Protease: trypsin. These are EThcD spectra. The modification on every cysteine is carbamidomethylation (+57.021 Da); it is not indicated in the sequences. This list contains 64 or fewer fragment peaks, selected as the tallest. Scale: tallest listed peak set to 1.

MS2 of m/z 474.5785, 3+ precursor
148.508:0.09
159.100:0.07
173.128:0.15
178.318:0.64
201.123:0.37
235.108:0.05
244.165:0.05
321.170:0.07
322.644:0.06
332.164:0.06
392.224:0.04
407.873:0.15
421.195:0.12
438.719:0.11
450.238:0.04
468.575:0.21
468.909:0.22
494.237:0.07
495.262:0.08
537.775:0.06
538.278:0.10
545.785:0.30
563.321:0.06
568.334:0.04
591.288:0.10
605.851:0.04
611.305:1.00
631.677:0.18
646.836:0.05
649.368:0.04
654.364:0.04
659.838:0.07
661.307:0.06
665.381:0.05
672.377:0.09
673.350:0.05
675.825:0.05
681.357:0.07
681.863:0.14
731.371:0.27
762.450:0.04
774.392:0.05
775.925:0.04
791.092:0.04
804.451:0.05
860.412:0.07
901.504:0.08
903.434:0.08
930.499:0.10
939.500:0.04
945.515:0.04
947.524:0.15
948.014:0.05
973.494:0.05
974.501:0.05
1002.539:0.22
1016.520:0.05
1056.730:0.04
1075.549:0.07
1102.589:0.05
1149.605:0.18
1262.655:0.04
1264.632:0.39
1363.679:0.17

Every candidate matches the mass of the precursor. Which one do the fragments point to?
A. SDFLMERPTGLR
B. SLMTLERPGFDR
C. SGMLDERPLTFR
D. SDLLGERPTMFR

Select B (SLMTLERPGFDR). How many b, y, c and z ions does each candidate match? 3 for A, 21 for B, 5 for C and 4 for D.

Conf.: 0.99
Peak labels:
ion	m/z
y4	494.237
y5	591.288
y7 2+	438.719
y8 2+	495.262
y9 2+	545.785
y10 2+	611.305
y10 3+	407.873
z1	159.100
z3	421.195
z6	731.371
z7	860.412
z8	973.494
z9 2+	537.775
z11 2+	659.838
b2	201.123
b3	332.164
c4	450.238
c5	563.321
c8	945.515
c9	1002.539
c10	1149.605
c11	1264.632
z8+H	974.501
z9+H	1075.549
a2	173.128
precursor-H2O 3+	468.575
precursor-H2O 3+ iso1	468.909